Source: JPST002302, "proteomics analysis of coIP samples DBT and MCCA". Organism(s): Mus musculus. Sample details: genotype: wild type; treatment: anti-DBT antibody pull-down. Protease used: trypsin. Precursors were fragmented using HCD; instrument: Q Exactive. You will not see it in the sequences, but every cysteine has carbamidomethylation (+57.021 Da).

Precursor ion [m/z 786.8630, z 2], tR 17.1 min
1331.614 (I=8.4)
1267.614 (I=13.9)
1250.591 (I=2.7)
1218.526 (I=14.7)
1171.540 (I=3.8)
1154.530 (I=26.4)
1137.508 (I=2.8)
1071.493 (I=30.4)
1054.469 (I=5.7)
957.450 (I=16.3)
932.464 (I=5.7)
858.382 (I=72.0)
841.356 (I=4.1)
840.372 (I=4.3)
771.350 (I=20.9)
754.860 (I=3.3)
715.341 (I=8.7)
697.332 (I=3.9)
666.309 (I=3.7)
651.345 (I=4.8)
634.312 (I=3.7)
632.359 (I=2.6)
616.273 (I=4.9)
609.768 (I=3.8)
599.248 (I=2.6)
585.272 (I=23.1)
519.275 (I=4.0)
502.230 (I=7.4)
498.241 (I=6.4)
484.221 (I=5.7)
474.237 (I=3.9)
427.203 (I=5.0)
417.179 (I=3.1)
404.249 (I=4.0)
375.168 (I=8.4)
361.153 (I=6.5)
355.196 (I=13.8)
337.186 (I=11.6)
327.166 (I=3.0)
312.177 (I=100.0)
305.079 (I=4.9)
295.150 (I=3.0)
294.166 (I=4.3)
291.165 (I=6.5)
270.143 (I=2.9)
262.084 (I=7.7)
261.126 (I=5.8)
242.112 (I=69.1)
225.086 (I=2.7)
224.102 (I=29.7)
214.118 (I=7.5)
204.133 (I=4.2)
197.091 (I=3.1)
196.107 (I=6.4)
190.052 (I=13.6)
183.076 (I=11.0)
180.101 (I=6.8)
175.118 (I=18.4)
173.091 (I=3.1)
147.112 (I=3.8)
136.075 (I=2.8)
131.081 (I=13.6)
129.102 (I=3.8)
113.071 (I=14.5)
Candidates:
  (+42.01)-AQIM(+15.99)NVSWSADHR 0.65
Neutral mass: 1571.711 Da
Assignments: 312.177 -> y2 | 858.382 -> y7 | 242.112 -> b2 | 1071.493 -> y9 | 224.102 -> b2-H2O | 1154.530 -> y10-CH4SO | 585.272 -> y5 | 771.350 -> y6 | 175.118 -> y1 | 957.450 -> y8 | 1218.526 -> y10 | 1267.614 -> y11-CH4SO | 355.196 -> b3 | 337.186 -> b3-H2O | 715.341 -> b6 | 375.168 -> internal-IM(+15.99)N | 1331.614 -> y11 | 262.084 -> internal-M(+15.99)N | 214.118 -> a2 | 502.230 -> b4 | 361.153 -> internal-M(+15.99)NV | 498.241 -> y4 | 261.126 -> internal-IM(+15.99) | 484.221 -> b4-H2O | 1054.469 -> y9-NH3 | 427.203 -> y3 | 616.273 -> b5 | 651.345 -> b6-CH4SO | 840.372 -> y7-H2O | 294.166 -> y2-H2O | 841.356 -> y7-NH3 | 474.237 -> a4 | 697.332 -> b6-H2O | 609.768 -> y10 2+ | 666.309 -> y11 2+ | 634.312 -> y11-CH4SO 2+ | 754.860 -> p-CH4SO 2+ | 295.150 -> y2-NH3 | 225.086 -> b2-NH3 | 599.248 -> b5-NH3